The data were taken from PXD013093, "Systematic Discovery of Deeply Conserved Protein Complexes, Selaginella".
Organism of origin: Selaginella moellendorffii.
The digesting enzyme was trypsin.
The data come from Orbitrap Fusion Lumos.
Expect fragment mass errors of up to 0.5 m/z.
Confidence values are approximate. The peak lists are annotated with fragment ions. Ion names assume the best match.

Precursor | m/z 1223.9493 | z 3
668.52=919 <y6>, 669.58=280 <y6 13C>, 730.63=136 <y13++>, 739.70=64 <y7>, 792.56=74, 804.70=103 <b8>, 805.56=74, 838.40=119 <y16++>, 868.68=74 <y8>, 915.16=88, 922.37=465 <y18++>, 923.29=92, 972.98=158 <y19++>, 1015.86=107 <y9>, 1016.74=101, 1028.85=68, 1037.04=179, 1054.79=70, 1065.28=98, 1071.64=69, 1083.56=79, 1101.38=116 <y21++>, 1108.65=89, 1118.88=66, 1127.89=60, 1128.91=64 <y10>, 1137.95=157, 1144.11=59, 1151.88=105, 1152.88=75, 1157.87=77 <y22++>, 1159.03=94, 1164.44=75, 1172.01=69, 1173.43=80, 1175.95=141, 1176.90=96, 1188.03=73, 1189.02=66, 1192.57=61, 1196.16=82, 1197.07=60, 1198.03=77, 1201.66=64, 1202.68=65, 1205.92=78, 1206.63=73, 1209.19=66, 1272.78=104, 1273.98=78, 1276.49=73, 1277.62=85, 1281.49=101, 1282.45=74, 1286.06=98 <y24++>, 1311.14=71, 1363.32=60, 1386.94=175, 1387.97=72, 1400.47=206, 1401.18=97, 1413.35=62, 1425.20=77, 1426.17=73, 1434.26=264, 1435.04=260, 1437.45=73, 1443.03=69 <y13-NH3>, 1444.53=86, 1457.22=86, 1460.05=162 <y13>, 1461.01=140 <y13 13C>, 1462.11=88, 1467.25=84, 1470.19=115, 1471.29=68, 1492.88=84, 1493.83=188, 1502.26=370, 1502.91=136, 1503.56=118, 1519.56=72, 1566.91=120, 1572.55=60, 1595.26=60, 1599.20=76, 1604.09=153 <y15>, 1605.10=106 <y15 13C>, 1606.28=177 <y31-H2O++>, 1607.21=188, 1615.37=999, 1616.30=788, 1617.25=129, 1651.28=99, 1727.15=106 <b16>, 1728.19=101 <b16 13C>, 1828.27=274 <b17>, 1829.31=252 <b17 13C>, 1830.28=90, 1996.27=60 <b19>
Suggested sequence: VDVQPPPAPQAQQIEQTPAAGSPFSLM[Oxidation]EAPPVEAR
ID confidence: fairly high
PTMs: oxidation on M27; Elemental formula: C161H253N43O53S; Precursor mass error: +3.2 ppm; Matched intensity: 33%; Bond coverage: 14 of 34; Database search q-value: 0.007; Organism: Selaginella moellendorffii; Observed mass: 3668.826 Da; Residues whose order the peaks leave open: V1-A8, P9-A11, E15-Q16, P18-A19, G21-S22, P23-S25, P30-R35